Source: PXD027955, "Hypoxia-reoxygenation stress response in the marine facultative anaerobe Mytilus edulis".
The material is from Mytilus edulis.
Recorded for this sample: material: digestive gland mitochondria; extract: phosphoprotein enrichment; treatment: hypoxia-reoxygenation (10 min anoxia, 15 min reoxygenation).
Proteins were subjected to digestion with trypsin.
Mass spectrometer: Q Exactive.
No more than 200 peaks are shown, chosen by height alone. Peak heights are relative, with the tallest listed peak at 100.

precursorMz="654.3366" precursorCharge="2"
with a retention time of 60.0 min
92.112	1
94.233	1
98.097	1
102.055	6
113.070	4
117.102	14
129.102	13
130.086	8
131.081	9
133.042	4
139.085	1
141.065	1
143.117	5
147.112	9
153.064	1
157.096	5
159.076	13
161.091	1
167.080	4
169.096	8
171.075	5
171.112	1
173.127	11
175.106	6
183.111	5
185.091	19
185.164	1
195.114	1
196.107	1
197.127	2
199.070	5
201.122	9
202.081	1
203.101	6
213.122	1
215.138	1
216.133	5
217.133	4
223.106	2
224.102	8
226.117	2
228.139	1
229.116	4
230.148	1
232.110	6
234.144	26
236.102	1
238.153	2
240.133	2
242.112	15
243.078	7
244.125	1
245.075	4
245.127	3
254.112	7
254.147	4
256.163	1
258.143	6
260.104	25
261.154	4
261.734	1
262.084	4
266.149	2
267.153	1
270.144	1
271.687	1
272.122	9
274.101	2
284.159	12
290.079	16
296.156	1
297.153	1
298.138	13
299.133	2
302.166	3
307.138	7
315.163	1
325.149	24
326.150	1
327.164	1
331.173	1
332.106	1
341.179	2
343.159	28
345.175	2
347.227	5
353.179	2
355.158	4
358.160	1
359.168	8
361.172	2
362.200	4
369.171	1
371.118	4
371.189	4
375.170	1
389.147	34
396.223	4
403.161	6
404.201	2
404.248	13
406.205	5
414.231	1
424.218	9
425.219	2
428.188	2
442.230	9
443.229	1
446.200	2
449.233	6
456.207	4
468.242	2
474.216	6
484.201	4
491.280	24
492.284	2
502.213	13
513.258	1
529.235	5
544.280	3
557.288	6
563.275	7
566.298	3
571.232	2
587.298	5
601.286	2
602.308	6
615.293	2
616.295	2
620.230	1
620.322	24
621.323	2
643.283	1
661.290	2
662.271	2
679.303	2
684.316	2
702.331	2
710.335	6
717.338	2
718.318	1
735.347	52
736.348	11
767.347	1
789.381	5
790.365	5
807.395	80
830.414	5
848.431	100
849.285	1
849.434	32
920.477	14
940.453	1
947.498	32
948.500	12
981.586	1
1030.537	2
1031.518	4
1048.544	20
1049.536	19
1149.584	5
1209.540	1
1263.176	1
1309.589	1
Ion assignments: y1 +K = 147.112; y2 +S = 234.144; y3 +I = 347.227; y4 +G = 404.248; y5 +S = 491.280; y6 +E = 620.322; y7 +D = 735.347; y8 +L = 848.431; y9 +V = 947.498; y10 +T = 1048.544; y11 +T = 1149.584; b2 +AS = 159.076; b4 +TT = 361.172; y1-H2O = 129.102; y1-NH3 = 130.086; y2-H2O = 216.133; y6-H2O = 602.308; y7-H2O = 717.338; y7-NH3 = 718.318; y7-H2O^2 = 359.168; y8-H2O = 830.414; y10-H2O = 1030.537; y10-NH3 = 1031.518; y11-H2O^2 = 566.298; b2-H2O = 141.065; b3-H2O = 242.112; b4-H2O = 343.159; b5-H2O = 442.230; a2 = 131.081; int. GI-CO = 143.117; int. GI = 171.112; int. TV-CO = 173.127; int. TT-CO = 175.106; int. TV-H2O = 183.111; int. TT-H2O = 185.091; int. TV = 201.122; int. TT = 203.101; int. LD = 229.116; int. SGI-H2O = 240.133; int. DE = 245.075; int. SGI = 258.143; int. ESG = 274.101; int. TTV-H2O = 284.159; int. TTV = 302.166; int. DES = 332.106; int. SGIS = 345.175; int. LDE = 358.160; immonium E = 102.055; b5-H2O iso1 = 443.229; y5 iso1 = 492.284; y6 iso1 = 621.323; y7 iso1 = 736.348; y8 iso1 = 849.434; y9 iso1 = 948.500
Putative peptide: ASTTVLDESGISK
How sure: confident
Chemical formula: C54H94N14O23; Calculated monoisotopic mass: 1306.6616 Da; Cleavages seen: 11 of 12; From protein: Actin-modulator (MEDL_13851, A0A8S3QXW2); Organism: Mytilus edulis; Order taken from the database: A1-S2